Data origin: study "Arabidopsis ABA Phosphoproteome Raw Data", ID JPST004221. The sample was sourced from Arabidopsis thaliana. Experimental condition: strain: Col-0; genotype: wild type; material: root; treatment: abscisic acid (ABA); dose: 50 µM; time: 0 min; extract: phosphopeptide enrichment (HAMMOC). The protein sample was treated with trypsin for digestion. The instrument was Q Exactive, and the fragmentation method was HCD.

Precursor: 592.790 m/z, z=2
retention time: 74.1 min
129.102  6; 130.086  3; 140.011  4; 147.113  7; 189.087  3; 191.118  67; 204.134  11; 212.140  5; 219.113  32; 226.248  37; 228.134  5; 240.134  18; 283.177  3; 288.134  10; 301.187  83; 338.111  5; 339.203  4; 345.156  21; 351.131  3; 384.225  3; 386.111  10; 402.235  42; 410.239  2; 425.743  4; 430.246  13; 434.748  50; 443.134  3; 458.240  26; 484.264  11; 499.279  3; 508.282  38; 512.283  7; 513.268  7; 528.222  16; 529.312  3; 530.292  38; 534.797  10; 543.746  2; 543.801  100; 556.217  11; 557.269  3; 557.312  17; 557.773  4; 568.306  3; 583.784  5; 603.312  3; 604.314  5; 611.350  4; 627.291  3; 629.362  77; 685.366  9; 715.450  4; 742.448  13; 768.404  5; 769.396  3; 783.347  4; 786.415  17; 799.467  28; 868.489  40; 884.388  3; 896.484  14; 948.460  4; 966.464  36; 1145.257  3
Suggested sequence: AFS[+79.9663]GLVQTPGK (prob. 99%)
Modifications: phosphorylation on S3
Elemental formula: C50H82N13O18P
Matched intensity: 84%
Neutral mass: 1183.565 Da
Assigned peaks: 147.113: y1, 204.134: y2, 301.187: y3, 402.235: y4, 530.292: y5, 629.362: y6, 742.448: y7, 799.467: y8, 966.464: y9, 557.269: y10++, 219.113: b2, 386.111: b3, 443.134: b4, 556.217: b5, 783.347: b7, 884.388: b8, 129.102: y1-H2O, 130.086: y1-NH3, 283.177: y3-H2O, 384.225: y4-H2O, 512.283: y5-H2O, 513.268: y5-NH3, 611.350: y6-H2O, 868.489: y9-H3PO4, 948.460: y9-H2O, 434.748: y9-H3PO4++, 508.282: y10-H3PO4++, 288.134: b3-H3PO4, 345.156: b4-H3PO4, 458.240: b5-H3PO4, 557.312: b6-H3PO4, 685.366: b7-H3PO4, 786.415: b8-H3PO4, 191.118: a2, 528.222: a5, 543.801: p-H3PO4++, 583.784: p-H2O++, 228.134: internal-VQ, 338.111: internal-S[+79.9663]GL, 557.773: y10++ isotope